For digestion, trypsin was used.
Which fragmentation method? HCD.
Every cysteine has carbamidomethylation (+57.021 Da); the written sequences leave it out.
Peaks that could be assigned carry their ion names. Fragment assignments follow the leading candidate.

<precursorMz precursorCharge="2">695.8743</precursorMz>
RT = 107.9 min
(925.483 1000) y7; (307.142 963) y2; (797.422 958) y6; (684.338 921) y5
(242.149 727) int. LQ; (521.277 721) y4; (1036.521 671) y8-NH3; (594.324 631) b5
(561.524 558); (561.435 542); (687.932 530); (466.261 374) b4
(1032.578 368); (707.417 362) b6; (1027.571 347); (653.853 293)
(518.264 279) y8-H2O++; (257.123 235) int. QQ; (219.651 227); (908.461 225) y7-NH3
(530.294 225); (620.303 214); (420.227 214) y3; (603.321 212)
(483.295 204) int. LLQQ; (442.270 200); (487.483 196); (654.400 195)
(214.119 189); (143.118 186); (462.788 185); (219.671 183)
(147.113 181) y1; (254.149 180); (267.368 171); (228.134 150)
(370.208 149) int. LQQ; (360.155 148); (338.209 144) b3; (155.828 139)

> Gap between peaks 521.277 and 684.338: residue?
Delta = 163.061; match: tyrosine (Y) (residue mass 163.063).

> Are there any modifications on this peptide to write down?
Yes, the following: cyclisation to pyroglutamate on the N-terminus.

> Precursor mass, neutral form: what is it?
(m/z − 1.00728) × 2 = 1389.734 Da.

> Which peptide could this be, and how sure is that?
[Gln->pyro-Glu]-QLLQQLYTLCK
Conf.: firm

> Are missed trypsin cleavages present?
Count: 0.

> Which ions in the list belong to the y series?
y1, y2, y3, y4, y5, y6 and y7.

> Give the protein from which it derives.
Zinc finger and BTB domain-containing protein 40 (ZBTB40, Q9NUA8), residues 9 to 19.